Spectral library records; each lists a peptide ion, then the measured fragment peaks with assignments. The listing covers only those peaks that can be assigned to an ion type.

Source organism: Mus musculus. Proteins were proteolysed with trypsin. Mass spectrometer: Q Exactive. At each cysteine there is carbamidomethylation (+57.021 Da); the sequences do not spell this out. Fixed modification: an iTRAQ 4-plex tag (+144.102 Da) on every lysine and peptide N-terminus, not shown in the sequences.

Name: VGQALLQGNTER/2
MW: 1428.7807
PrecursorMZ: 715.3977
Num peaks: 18
145.108 97 whole tag
158.092 13 y1-NH3
175.119 68 y1
216.182 33 a1
244.178 27 b1
401.263 19 a3
429.258 42 b3
472.299 15 a4
500.294 57 b4
576.275 20 y5
613.381 34 b5
704.332 21 y6
726.463 14 b6
817.424 37 y7
930.497 36 y8
983.534 17 y9-H2O
1001.540 36 y9
1186.616 100 y11
Conf.: 0.99

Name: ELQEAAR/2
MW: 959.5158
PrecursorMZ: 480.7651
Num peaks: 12
112.087 9 imm. R-NH3
145.108 29 whole tag
158.092 30 y1-NH3
175.119 100 y1
246.156 25 y2
274.152 17 b1
317.193 11 y3
487.299 15 a3
574.294 12 y5
644.340 13 b4
687.379 34 y6
715.373 11 b5
Conf.: 0.98

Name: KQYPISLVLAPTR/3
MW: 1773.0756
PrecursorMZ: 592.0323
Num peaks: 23
136.076 19 imm. Y
145.108 21 whole tag
175.119 28 y1
273.186 19 b2^2
354.718 100 b3^2
356.193 34 y3-NH3
373.219 24 y3
403.244 21 b4^2
444.256 42 y4
459.786 25 b5^2
494.297 54 b6-H2O^2
503.303 34 b6^2
545.366 13 b2
550.840 12 b7-H2O^2
557.341 77 y5
656.409 50 y6
680.435 15 a3
708.429 34 b3
769.493 20 y7
856.526 75 y8
969.610 12 y9
987.586 12 b6-H2O
1066.662 21 y10
Conf.: 0.99